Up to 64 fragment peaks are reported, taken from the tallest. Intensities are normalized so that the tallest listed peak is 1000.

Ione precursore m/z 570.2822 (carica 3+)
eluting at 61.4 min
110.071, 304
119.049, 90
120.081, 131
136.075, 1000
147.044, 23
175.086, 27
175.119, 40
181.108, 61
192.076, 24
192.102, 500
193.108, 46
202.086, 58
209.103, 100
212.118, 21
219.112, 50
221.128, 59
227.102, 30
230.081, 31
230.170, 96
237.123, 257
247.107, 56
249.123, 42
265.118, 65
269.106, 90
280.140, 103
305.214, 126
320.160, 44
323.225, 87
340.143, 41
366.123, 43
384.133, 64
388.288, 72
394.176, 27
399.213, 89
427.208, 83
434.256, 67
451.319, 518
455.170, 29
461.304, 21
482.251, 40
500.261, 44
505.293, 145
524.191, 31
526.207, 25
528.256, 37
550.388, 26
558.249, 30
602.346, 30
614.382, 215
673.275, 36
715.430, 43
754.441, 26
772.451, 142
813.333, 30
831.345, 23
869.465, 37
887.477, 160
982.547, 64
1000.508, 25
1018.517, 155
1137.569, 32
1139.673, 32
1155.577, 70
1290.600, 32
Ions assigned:
immonium H	110.071
immonium F	120.081
immonium Y	136.075
int. AH-CO	181.108
int. AH	209.103
int. FA	219.112
int. TF-CO	221.128
a2	237.123
b2-H2O	247.107
int. TF	249.123
b2	265.118
int. HM	269.106
int. AAH	280.140
tag ion	305.214
int. TFA	320.160
int. AHM	340.143
int. HMD	384.133
b3-H2O	394.176
int. FAAH	427.208
y1	451.319
int. AHMD	455.170
y2	614.382
y3	715.430
y4-H2O	754.441
y4	772.451
y5-H2O	869.465
y5	887.477
y6-H2O	1000.508
y6	1018.517
y7-H2O	1137.569
y7	1155.577
First choice: YTFAAHMDGTYK(+304.21)
Match probability: 99%
Intensity explained: 68%
Bond coverage: 8 of 11
From protein: Transmembrane emp24 domain-containing protein 2 (Tmed2, Q9R0Q3)
Location: 80-91
Neutral mass: 1707.825 Da

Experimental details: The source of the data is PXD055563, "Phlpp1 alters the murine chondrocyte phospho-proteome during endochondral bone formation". Organism of origin: Mus musculus. Sample conditions: material: chondrocytes; extract: total protein (unenriched); fraction: 01. Proteolysis was carried out with trypsin. Spectra were acquired on Orbitrap Fusion Lumos.